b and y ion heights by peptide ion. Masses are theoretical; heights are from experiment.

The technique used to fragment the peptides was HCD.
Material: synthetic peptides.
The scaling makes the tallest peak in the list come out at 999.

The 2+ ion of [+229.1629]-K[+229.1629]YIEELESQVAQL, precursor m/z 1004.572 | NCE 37
132.1019 [30] = y1
260.1605 [80] = y2
331.1976 [40] = y3
587.4281 [180] = b1
617.8760 [519] = b6 2+
682.3973 [999] = b7 2+
725.9133 [579] = b8 2+
750.4915 [110] = b2
789.9426 [470] = b9 2+
839.4768 [80] = b10 2+
863.5755 [80] = b3
874.9954 [20] = b11 2+
992.6181 [100] = b4
1121.6606 [160] = b5
1234.7448 [90] = b6
1363.7874 [90] = b7
1450.8193 [40] = b8
1578.8779 [20] = b9

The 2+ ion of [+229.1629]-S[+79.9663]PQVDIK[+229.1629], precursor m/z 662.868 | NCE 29
376.2757 [190] = y1
397.1686 [999] = b1
464.7869 [30] = y6 2+
489.3598 [509] = y2
604.3867 [180] = y3
622.2799 [50] = b3
703.4551 [90] = y4
721.3483 [60] = b4
831.5137 [20] = y5
836.3752 [170] = b5
928.5665 [619] = y6
949.4594 [30] = b6

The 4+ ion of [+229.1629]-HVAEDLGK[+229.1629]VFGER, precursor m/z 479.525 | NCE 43
175.1190 [170] = y1
184.1182 [100] = b1 2+
233.6524 [100] = b2 2+
269.1710 [60] = b3 2+
304.1616 [10] = y2
333.6923 [30] = b4 2+
361.1830 [60] = y3
367.2291 [999] = b1
391.2057 [60] = b5 2+
466.2975 [170] = b2
482.7925 [20] = y6 2+
508.2514 [60] = y4
511.3032 [150] = y7 2+
537.3347 [50] = b3
567.8453 [100] = y8 2+
607.3198 [30] = y5
625.3588 [50] = y9 2+
666.3773 [10] = b4
689.8801 [30] = y10 2+
725.3986 [10] = y11 2+
781.4042 [40] = b5

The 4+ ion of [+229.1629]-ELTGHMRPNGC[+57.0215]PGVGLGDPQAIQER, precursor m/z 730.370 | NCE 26
175.1190 [53] = y1
304.1616 [39] = y2
384.2161 [26] = b5 2+
421.2299 [868] = y7 2+
432.2201 [158] = y3
478.7434 [92] = y8 2+
494.9096 [131] = b11 3+
507.2542 [26] = y9 2+
527.2606 [13] = b12 3+
527.7869 [26] = b7 2+
545.3042 [145] = y4
546.2677 [605] = b13 3+
563.7962 [39] = y10 2+
579.2905 [171] = b14 3+
592.3069 [79] = y11 2+
598.2977 [592] = b15 3+
616.3413 [237] = y5
633.3347 [39] = b9 2+
635.9924 [26] = b16 3+
641.8411 [13] = y12 2+
654.9995 [39] = b17 3+
661.8455 [13] = b10 2+
693.3418 [302] = b18 3+
718.0177 [13] = y20 3+
718.8782 [53] = y14 2+
741.8608 [552] = b11 2+
744.3999 [92] = y6
768.3789 [79] = b20 3+
792.0580 [92] = b21 3+
818.8979 [723] = b13 2+
841.4526 [959] = y7
868.4321 [605] = b14 2+
896.9429 [999] = b15 2+
898.4654 [39] = b6
953.4849 [210] = b16 2+
956.4796 [145] = y8
981.9956 [118] = b17 2+
1013.5010 [539] = y9
1039.5090 [841] = b18 2+
1126.5851 [66] = y10
1183.6066 [263] = y11
1187.5834 [13] = b21 2+

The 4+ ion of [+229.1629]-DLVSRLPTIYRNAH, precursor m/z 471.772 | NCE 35
156.0768 [999] = y1
227.1139 [200] = y2
324.5068 [10] = y8 3+
330.6642 [30] = y5 2+
341.1568 [40] = y3
345.1971 [430] = b1
387.2063 [10] = y6 2+
400.7450 [529] = b5 2+
437.7301 [30] = y7 2+
457.2870 [320] = b6 2+
458.2812 [440] = b2
486.2565 [110] = y8 2+
497.2579 [70] = y4
505.8134 [20] = b7 2+
513.9633 [20] = y13 3+
515.3101 [420] = b11 3+
553.3244 [539] = b12 3+
556.3373 [380] = b8 2+
557.3496 [240] = b3
577.0035 [160] = b13 3+
612.8793 [110] = b9 2+
644.3817 [50] = b4
660.3212 [200] = y5
664.3651 [70] = y11 2+
694.4109 [80] = b10 2+
713.8993 [70] = y12 2+
770.4413 [60] = y13 2+
773.4053 [80] = y6
829.4830 [10] = b12 2+
874.4530 [60] = y7